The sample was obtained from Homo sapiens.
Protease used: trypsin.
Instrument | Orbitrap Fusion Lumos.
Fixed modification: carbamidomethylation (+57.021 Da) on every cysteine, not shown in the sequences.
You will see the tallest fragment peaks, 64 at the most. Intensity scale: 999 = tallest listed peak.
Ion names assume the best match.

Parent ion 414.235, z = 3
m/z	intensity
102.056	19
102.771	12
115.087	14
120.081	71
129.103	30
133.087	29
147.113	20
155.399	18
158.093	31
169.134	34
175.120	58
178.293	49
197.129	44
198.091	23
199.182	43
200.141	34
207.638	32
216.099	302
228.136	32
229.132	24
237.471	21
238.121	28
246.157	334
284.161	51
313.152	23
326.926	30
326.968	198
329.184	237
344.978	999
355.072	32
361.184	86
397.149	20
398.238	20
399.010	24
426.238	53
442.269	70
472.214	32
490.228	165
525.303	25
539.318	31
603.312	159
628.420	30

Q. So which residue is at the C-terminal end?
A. The residue is arginine (R).

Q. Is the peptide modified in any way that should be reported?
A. No modifications to list.

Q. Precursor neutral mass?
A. 1239.683 Da [(m/z − 1.00728) × 3].

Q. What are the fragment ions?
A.
102.056 imm. E
158.093 y1-NH3+
169.134 internal PV-CO
175.120 y1+
197.129 internal PV
198.091 b2-H2O+
200.141 internal NI-CO
216.099 b2+
228.136 internal NI
229.132 y2-NH3+
246.157 y2+
329.184 b3+
361.184 y3+
442.269 b4+
472.214 y4-H2O+
490.228 y4+
539.318 b5+
603.312 y5+

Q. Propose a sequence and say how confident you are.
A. TNIIPVIEDAR (confidence 0.95)

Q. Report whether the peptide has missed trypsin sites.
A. Zero missed sites.